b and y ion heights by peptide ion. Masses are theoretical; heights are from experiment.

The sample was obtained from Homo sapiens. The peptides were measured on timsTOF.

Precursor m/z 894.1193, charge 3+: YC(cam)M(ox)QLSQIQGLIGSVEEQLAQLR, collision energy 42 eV
288.203 253 y2
324.101 149 b2
416.262 681 y3
471.137 144 b3
487.299 559 y4
493.767 261 y8++
543.301 245 y9++
586.817 184 y10++
599.195 99 b4
600.383 531 y5
615.328 150 y11++
671.870 150 y12++
712.279 425 b5
728.412 181 y13++
728.441 275 y6
756.923 113 y14++
799.311 209 b6
820.952 227 y15++
857.484 380 y7
877.494 123 y16++
927.370 294 b7
986.527 620 y8
1040.454 130 b8
1085.595 379 y9
1105.611 74 y20++
1168.513 62 b9
1172.627 253 y10
1225.534 480 b10
1229.648 999 y11
1338.618 97 b11
1342.733 50 y12
1451.702 113 b12
1455.817 94 y13
1508.724 120 b13
1512.838 83 y14
1640.897 62 y15

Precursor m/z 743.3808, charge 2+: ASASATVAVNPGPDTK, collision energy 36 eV
317.146 615 b4
388.183 717 b5
460.240 470 y4
489.230 649 b6
517.262 632 y5
588.299 410 b7
614.314 999 y6
659.336 717 b8
728.357 632 y7
758.404 837 b9
827.426 794 y8
898.463 828 y9
997.531 461 y10
1098.579 529 y11
1169.616 410 y12
1256.648 256 y13

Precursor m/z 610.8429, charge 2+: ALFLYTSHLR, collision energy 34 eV
332.197 424 b3
445.281 503 b4
512.294 679 y4
613.342 300 y5
776.405 999 y6
796.424 385 b7
889.489 307 y7
1036.557 522 y8

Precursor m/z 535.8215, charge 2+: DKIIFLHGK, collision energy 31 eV
204.134 228 y2
244.129 214 b2
341.193 157 y3
357.213 347 b3
454.277 271 y4
470.297 345 b4
601.346 844 y5
617.366 75 b5
714.430 999 y6
730.450 159 b6
827.514 746 y7
867.509 141 b7
924.530 128 b8
955.609 102 y8